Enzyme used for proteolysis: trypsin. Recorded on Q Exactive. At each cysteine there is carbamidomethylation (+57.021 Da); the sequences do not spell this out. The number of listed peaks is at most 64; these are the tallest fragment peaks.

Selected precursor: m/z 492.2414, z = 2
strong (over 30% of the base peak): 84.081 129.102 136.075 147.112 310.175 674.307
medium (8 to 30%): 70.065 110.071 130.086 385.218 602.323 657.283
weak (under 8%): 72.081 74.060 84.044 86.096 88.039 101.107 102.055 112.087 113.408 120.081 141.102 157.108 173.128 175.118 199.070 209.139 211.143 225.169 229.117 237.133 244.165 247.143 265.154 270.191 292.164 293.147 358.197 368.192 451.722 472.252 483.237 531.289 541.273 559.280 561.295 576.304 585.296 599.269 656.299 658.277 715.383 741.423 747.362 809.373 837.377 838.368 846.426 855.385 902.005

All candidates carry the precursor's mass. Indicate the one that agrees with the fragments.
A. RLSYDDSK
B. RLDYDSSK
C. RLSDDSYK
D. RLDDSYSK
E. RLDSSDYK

(E)
Matching b and y ions: 3 for A, 5 for B, 6 for C, 5 for D and 9 for E.

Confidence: high, 99%
Labelled peaks:
* 674.307 = b6
* 129.102 = y1-H2O
* 147.112 = y1
* 84.081 = Imm-K-NH3
* 310.175 = y2
* 136.075 = Imm-Y
* 130.086 = y1-NH3
* 385.218 = b3
* 657.283 = b6-NH3
* 837.377 = b7
* 292.164 = y2-H2O
* 559.280 = b5
* 541.273 = b5-H2O
* 88.039 = Imm-D
* 112.087 = Imm-R-NH3
* 656.299 = b6-H2O
* 809.373 = y7-H2O
* 86.096 = Imm-L/I
* 368.192 = b3-NH3
* 293.147 = y2-NH3
* 270.191 = b2
* 483.237 = precursor-H2O++
* 472.252 = b4
* 101.107 = Imm-K
* 531.289 = a5
* 599.269 = y5
* 229.117 = internal LD